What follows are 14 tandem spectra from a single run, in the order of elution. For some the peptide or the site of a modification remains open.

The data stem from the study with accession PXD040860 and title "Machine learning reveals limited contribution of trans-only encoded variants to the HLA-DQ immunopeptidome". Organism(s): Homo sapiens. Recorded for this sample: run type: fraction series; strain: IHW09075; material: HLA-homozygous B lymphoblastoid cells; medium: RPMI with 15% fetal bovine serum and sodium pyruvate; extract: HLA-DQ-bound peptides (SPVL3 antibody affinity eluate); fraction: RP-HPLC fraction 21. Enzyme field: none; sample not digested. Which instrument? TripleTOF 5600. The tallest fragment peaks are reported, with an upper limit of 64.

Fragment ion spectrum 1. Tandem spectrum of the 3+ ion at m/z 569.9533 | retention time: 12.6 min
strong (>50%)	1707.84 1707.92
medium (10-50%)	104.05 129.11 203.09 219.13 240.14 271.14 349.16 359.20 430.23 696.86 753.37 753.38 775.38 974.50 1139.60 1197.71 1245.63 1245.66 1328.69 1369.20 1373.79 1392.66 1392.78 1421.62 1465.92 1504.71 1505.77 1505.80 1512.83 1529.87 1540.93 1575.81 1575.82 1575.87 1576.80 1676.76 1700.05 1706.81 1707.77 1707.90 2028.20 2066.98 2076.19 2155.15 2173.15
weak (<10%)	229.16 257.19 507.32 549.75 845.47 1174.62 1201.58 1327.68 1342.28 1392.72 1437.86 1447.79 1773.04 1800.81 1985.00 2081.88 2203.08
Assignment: MALM[Oxidation]ASLDAEKAQGQK
Confidence: 0.90
Formula: C70H122N20O25S2
Error: +2.9 ppm
Share of listed intensity explained: 32%
Bond coverage: 7 of 15
Source protein: Bone marrow stromal antigen 2 (BST2, Q10589)
Peak identities:
- parent, 1707.84
- y14, 1505.77
- y12, 1245.63
- y15, 1576.80
- b2, 203.09
- y13^2+, 696.86
- y13-CH4SO, 1328.69
- y13, 1392.66
- y9, 974.50
- y8^2+, 430.23
- immonium M, 104.05
- y14^2+, 753.38
- y11, 1174.62

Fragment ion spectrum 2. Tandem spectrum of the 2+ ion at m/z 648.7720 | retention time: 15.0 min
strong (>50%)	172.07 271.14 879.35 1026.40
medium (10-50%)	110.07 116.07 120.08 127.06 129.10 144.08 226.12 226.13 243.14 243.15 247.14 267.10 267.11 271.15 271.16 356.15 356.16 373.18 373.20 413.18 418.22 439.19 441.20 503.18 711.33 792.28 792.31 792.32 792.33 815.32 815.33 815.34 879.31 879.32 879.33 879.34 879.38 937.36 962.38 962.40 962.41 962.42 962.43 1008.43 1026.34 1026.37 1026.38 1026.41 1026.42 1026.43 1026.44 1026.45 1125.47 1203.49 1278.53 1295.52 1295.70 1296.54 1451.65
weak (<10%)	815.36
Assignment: GNVFSCSVM[Oxidation]HEA
Confidence: 0.99
Formula: C53H81N15O19S2
Error: +1.5 ppm
Share of listed intensity explained: 36%
Bond coverage: 6 of 11
Peak identities:
- b2, 172.07
- y9, 1026.40
- b3, 271.14
- y8, 879.33
- parent, 1296.54
- a3, 243.15
- y3, 356.16
- y8-CH4SO, 815.33
- y7, 792.31
- y4, 503.18
- immonium F, 120.08
- y4-CH4SO, 439.19
- b4, 418.22
- immonium H, 110.07
- y10, 1125.47
- a2, 144.08
- y9-CH4SO, 962.41

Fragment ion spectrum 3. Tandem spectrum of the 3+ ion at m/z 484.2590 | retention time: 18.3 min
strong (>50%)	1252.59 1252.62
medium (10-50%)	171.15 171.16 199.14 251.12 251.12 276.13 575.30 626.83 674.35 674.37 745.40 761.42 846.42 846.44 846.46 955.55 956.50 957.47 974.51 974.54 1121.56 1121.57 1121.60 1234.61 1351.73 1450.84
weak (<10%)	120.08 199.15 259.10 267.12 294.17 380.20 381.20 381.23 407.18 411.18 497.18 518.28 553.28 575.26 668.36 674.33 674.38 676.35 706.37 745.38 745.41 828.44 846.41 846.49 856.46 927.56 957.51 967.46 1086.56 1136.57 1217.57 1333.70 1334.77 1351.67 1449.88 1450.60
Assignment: VVMFQTAVGHSFK
Confidence: 0.99
Formula: C67H103N17O17S
Error: +7.8 ppm
Share of listed intensity explained: 51%
Bond coverage: 11 of 12
Source protein: Lysosome-associated membrane glycoprotein 3 (LAMP3, Q9UQV4)
Peak identities:
- y11, 1252.62
- y5, 575.30
- y11^2+, 626.83
- a2, 171.15
- y8, 846.44
- y9-H2O, 956.50
- y9, 974.51
- b2, 199.14
- y10, 1121.57
- int(FQ), 276.13
- y6, 674.37
- y9-NH3, 957.47
- y11-H2O, 1234.61
- y4-NH3^2+, 251.12
- y7, 745.40
- immonium F, 120.08
- y12^2+, 676.35
- y3, 381.23
- y9-H2O iso1, 957.51
- y8-H2O, 828.44
- y12-H2O, 1333.70
- y12, 1351.67
- y4, 518.28
- y2, 294.17
- int(MFQ), 407.18
- b6, 706.37

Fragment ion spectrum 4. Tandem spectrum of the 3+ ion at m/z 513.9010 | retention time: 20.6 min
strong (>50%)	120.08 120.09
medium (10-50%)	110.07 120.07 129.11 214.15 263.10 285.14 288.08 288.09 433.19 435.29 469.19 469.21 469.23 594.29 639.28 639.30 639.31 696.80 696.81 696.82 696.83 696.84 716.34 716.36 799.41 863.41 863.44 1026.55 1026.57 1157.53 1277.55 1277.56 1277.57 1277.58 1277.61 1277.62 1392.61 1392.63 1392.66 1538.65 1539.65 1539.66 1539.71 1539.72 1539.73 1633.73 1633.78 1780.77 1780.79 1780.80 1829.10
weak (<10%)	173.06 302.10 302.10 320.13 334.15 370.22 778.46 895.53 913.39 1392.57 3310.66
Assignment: FDGDEIFHVDM[Oxidation]AK
Confidence: 0.90
Formula: C68H98N16O23S
Error: +6.5 ppm
Share of listed intensity explained: 29%
Bond coverage: 5 of 12
Source protein: HLA class II histocompatibility antigen, DR alpha chain (HLA-DRA, P01903)
Peak identities:
- immonium F, 120.08
- parent, 1539.66
- y11, 1277.58
- y12, 1392.61
- b2, 263.10
- y11^2+, 639.30
- y7-CH4SO, 799.41
- y6, 716.34
- y7, 863.41
- y12^2+, 696.81
- int(DGD), 288.08
- b3, 320.13
- int(GDE), 302.10

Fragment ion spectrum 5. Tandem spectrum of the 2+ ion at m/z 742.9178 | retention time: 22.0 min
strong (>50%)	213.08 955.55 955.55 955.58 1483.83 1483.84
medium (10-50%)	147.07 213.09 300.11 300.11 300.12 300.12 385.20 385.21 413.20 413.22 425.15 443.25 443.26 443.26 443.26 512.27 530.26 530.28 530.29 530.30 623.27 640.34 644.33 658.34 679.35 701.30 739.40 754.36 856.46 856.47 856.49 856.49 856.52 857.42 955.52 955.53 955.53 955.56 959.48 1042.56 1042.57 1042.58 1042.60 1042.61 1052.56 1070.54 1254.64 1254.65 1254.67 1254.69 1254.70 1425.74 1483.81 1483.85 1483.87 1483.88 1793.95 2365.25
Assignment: IAEDKTVVVSPDIV
Confidence: 0.90
Formula: C66H113N15O23
Error: +5.2 ppm
Share of listed intensity explained: 13%
Bond coverage: 5 of 13
Source protein: Polypeptide N-acetylgalactosaminyltransferase 6 (GALNT6, Q8NCL4)
Peak identities:
- b9, 955.55
- y4, 443.25
- b10, 1042.58
- b6, 658.34
- b12, 1254.65
- y5-H2O, 512.27
- b8, 856.47
- b7-H2O, 739.40
- y5, 530.28
- b6-H2O, 640.34

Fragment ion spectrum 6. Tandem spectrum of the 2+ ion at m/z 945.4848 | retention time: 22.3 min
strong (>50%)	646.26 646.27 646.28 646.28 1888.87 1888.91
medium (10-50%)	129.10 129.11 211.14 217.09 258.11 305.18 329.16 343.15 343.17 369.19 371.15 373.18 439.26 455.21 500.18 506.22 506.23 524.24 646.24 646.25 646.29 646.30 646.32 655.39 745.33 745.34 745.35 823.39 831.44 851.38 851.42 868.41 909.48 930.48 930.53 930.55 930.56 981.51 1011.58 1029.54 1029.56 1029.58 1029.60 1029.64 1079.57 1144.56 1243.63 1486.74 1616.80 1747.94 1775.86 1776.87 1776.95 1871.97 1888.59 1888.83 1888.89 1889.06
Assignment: IPLDENEGIYVQDVKTG
Confidence: 0.90
Formula: C83H132N20O30
Error: +7.0 ppm
Share of listed intensity explained: 15%
Bond coverage: 10 of 16
Source protein: Major vault protein (MVP, Q14764)
Peak identities:
- y8, 909.48
- y16, 1776.87
- b8, 868.41
- y3, 305.18
- y10, 1079.57
- b9, 981.51
- b10, 1144.56
- b13, 1486.74
- b11, 1243.63
- b2, 211.14
- b4, 439.26
- y15-H2O^2+, 831.44
- b8-NH3, 851.38

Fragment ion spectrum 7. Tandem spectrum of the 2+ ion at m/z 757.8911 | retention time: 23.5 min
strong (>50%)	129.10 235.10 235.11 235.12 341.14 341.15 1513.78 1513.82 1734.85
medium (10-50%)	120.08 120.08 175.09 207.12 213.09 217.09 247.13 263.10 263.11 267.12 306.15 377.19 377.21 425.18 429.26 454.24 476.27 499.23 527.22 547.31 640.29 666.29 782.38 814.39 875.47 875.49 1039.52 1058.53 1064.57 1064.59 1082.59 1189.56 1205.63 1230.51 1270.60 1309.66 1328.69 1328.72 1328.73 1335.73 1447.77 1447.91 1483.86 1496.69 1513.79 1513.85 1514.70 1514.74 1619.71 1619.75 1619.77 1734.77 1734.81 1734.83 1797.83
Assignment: ADPDQITNIAKTID
Confidence: 0.90
Formula: C64H107N17O25
Error: +3.5 ppm
Share of listed intensity explained: 12%
Bond coverage: 6 of 13
Source protein: N-acetylglucosamine-6-sulfatase (GNS, P15586)
Peak identities:
- y4, 476.27
- b6, 640.29
- y5, 547.31
- y12, 1328.72
- y8, 875.49
- b5, 527.22
- y2, 247.13
- a5, 499.23
- b10, 1039.52

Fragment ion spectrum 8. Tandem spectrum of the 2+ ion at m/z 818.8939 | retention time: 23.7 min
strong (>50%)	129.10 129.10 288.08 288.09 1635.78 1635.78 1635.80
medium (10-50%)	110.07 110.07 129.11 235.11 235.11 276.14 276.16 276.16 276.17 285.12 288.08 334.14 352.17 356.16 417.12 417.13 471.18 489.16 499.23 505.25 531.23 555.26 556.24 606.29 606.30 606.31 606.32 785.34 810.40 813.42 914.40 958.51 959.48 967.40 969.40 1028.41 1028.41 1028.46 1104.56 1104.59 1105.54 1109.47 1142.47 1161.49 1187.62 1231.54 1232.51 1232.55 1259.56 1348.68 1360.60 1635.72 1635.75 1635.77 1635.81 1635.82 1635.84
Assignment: SPEEDLNFVTDTAKA
Confidence: 0.60
Peak identities:
- b8-H2O, 914.40
- y6, 606.31
- parent-NH3^2+, 810.40
- y5, 505.25
- b7, 785.34

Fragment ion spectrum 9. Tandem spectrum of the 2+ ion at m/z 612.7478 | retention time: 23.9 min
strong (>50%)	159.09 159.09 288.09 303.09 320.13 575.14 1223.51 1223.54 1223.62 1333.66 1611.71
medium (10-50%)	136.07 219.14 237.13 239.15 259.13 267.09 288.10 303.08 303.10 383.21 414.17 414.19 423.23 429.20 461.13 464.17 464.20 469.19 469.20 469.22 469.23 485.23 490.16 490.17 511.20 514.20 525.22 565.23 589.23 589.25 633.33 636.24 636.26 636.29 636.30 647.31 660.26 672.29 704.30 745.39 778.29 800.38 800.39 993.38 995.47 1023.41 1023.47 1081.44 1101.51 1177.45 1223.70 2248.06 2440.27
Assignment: DDGMAVATGSWD
Confidence: 0.90
Formula: C50H73N13O21S
Error: +3.7 ppm
Share of listed intensity explained: 15%
Bond coverage: 6 of 11
Peak identities:
- b3, 288.09
- immonium W, 159.09
- y2, 320.13
- y5, 565.23
- y6, 636.26
- b5, 490.16
- y4, 464.17
- b7, 660.26
- b6, 589.23

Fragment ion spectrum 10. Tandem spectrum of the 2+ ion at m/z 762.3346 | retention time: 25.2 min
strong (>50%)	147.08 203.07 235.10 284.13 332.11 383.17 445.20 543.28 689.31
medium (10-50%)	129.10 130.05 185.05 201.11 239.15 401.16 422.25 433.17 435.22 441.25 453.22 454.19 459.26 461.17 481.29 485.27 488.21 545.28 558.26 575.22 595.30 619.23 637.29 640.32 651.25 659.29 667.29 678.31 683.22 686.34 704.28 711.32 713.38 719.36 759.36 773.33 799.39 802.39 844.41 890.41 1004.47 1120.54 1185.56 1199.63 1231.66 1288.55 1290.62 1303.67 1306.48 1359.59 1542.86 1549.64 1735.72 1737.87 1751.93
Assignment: SDEISSLCAEEAAAQ
Confidence: 0.90
Formula: C60H98N16O28S
Error: +5.9 ppm
Share of listed intensity explained: 21%
Bond coverage: 5 of 14
Source protein: Golgi apparatus protein 1 (GLG1, Q92896)
Peak identities:
- b3, 332.11
- y1, 147.08
- b4, 445.20
- y7, 689.31
- b2, 203.07
- b13-H2O, 1288.55
- y1-NH3, 130.05
- b14-H2O, 1359.59
- b2-H2O, 185.05

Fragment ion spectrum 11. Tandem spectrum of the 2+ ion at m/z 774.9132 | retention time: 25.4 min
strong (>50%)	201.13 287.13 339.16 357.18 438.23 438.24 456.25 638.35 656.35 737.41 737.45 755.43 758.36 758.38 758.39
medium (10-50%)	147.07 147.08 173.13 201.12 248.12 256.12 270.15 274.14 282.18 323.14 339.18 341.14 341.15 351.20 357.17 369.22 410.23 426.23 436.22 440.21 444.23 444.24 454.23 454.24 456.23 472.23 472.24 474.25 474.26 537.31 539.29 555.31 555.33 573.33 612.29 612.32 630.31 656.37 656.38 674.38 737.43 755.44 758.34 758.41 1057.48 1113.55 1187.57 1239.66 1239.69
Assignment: SLSSVVTVPSSSLGTQ
Confidence: 0.90
Formula: C65H113N17O26
Error: +4.9 ppm
Share of listed intensity explained: 31%
Bond coverage: 6 of 15
Peak identities:
- b5-H2O, 456.25
- b4-H2O, 357.18
- b8-H2O, 755.43
- y8-H2O, 758.36
- y3-H2O, 287.13
- b6, 573.33
- b6-H2O, 555.31
- b7-H2O, 656.37
- int(SSV-H2O), 256.12
- y1, 147.07
- b12-H2O, 1113.55
- b5, 474.25
- a2, 173.13
- b3-H2O, 270.15
- y2, 248.12
- int(SSV), 274.14
- b7, 674.38
- b2, 201.12

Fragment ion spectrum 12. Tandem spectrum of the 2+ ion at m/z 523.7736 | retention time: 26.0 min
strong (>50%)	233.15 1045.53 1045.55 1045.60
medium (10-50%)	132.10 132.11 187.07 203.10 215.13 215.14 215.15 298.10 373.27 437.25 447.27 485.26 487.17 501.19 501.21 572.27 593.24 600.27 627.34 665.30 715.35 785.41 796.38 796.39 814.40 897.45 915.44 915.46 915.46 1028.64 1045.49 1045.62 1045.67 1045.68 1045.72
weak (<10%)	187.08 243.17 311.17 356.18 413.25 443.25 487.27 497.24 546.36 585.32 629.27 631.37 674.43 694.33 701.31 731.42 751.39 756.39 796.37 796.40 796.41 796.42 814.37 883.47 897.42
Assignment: GEGEQVTITL
Confidence: 0.99
Formula: C44H75N11O18
Error: +3.3 ppm
Share of listed intensity explained: 29%
Bond coverage: 7 of 9
Source protein: ELL-associated factor 2 (EAF2, Q96CJ1)
Peak identities:
- y2, 233.15
- b6, 600.27
- b9-H2O, 897.45
- b5, 501.19
- y1, 132.10
- b8-H2O, 796.38
- b9, 915.44
- b8, 814.40
- y2-H2O, 215.14
- a6, 572.27
- y4, 447.27
- y7-H2O, 785.41
- b2, 187.07
- b7, 701.31
- y6, 674.43
- y5, 546.36

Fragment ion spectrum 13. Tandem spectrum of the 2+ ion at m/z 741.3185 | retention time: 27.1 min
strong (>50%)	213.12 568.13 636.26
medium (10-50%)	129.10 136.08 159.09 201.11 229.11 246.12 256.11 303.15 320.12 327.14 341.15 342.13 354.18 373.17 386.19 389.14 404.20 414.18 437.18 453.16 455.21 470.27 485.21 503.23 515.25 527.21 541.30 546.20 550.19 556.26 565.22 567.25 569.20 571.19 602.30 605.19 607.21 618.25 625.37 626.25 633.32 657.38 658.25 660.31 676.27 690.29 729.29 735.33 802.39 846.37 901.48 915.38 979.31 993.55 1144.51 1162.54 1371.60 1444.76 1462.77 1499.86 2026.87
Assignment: GVTDDGMAVATGSWD
Confidence: 0.90
Formula: C61H92N16O25S
Error: +5.7 ppm
Share of listed intensity explained: 28%
Bond coverage: 6 of 14
Peak identities:
- y6, 636.26
- y2, 320.12
- immonium W, 159.09
- y7, 735.33
- y5, 565.22
- b9, 846.37
- b7-H2O, 658.25
- b13-H2O, 1144.51
- b4, 373.17
- b7, 676.27
- y6-H2O, 618.25
- b6-H2O, 527.21
- y3-H2O, 389.14
- b13, 1162.54
- b8-H2O, 729.29
- a2, 129.10

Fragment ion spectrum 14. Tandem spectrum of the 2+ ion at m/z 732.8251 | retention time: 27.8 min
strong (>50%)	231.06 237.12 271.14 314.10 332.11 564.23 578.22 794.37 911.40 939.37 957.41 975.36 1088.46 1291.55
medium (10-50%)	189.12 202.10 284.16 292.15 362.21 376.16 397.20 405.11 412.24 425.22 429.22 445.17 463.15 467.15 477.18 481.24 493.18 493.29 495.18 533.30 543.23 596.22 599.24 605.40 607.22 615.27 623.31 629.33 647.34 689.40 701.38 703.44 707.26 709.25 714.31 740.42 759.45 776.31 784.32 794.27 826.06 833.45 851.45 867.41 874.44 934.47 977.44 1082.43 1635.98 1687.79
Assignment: DDTYTESYISTIG
Confidence: 0.99
Formula: C63H93N13O27
Error: +3.6 ppm
Share of listed intensity explained: 26%
Bond coverage: 7 of 12
Peak identities:
- b3-H2O, 314.10
- b3, 332.11
- b2, 231.06
- b5-H2O, 578.22
- b8, 975.36
- b9, 1088.46
- b6-H2O, 707.26
- y2, 189.12
- b7-H2O, 794.27
- b4, 495.18
- y8-H2O, 851.45
- b5, 596.22
- b4-H2O, 477.18